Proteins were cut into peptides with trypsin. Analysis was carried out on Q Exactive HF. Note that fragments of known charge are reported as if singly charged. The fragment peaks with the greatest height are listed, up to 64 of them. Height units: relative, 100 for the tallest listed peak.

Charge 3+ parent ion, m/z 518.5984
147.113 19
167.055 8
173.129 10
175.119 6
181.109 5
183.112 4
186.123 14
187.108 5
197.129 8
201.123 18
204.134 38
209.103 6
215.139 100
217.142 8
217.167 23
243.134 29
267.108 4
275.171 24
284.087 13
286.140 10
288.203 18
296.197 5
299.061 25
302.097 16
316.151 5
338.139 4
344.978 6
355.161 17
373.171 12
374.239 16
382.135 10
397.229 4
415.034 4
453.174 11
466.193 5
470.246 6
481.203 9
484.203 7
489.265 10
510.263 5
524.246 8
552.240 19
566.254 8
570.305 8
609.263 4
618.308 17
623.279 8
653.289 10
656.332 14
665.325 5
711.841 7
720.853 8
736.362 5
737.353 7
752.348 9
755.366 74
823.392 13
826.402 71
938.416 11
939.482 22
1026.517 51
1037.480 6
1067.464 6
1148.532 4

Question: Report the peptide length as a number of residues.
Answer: 15 residues in total.

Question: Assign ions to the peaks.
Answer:
147.113: y1 +K
204.134: y2 +G
275.171: y3 +A
374.239: y4 +V
489.265: y5 +D
618.308: y6 +E
755.366: y7 +H
826.402: y8 +A
939.482: y9 +L
470.246: y9 2+
1026.517: y10 +S
570.305: y11 2+ +L
656.332: y13 2+ +GD
720.853: y14 2+ +E
243.134: b2 +LE
186.123: y2-H2O
187.108: y2-NH3
737.353: y7-H2O
711.841: y14-H2O 2+
215.139: a2
173.129: internal LS-CO
181.109: internal AH-CO
183.112: internal LS-H2O
201.123: internal LS
209.103: internal AH
267.108: internal HE
284.087: internal EGD-H2O
286.140: internal GDL
302.097: internal EGD
316.151: internal DLS
373.171: internal GDLS
382.135: internal HED
453.174: internal AHED
481.203: internal HEDV

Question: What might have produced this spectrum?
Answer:
1. LEGDLSLAHEDVAGK	firm

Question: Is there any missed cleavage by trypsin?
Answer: No site was missed.

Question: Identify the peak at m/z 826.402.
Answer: For m/z 826.402, the assignment is y8: the last 8 residues (AHEDVAGK), charge 1+.